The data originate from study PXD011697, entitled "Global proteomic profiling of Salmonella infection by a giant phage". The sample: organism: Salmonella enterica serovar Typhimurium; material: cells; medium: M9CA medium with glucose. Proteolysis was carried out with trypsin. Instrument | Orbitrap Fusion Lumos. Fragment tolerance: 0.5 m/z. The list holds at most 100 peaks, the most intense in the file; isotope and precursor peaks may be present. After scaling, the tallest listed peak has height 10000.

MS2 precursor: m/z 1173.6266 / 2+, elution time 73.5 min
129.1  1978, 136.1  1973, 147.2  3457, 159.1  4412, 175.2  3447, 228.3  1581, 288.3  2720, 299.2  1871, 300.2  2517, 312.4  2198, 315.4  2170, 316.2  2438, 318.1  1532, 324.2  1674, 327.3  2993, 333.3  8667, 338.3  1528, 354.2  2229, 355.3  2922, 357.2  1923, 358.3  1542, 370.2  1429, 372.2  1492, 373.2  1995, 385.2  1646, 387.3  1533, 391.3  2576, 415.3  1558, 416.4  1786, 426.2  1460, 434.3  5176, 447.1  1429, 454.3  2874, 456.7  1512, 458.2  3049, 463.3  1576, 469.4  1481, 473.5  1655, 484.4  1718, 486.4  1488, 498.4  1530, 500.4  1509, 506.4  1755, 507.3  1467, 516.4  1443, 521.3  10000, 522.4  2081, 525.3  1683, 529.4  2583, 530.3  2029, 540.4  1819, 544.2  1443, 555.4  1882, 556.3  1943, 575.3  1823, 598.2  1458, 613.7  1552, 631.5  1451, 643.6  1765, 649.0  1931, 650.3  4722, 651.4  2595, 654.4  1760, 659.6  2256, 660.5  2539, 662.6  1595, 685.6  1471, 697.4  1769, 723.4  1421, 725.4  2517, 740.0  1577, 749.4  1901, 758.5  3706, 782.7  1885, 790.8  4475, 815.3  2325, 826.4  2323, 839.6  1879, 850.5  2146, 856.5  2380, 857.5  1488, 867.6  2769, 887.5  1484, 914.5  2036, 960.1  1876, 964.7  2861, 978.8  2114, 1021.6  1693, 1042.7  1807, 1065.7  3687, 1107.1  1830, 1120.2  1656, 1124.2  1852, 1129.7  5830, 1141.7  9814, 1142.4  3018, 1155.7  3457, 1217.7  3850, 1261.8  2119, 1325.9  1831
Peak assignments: y1 (147.2), y2 (333.3), y3 (434.3), y4 (521.3), y5 (650.3), y6 (749.4), y7 (850.5), y8 (964.7), y9 (1021.6), y11 (1217.7), b3 (355.3), b4 (454.3), b5 (555.4), b7 (725.4), b10 (1042.7), b11 (1129.7), b13 (1325.9), y2-NH3 (316.2), b3-NH3 (338.3), a2 (228.3), a3 (327.3), a7 (697.4), a1 or y1-H2O (129.1), Imm-W (159.1), y4 13C (522.4), y5 13C (651.4)
Peptide: RVVVTGLGM(+15.99)LSPVGNTVESTWK
Match confidence: 0.99
Modified residues: oxidation on M9; Elemental formula: C103H172N28O32S; Intensity explained: 36%; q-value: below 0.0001; Neutral mass: 2345.239 Da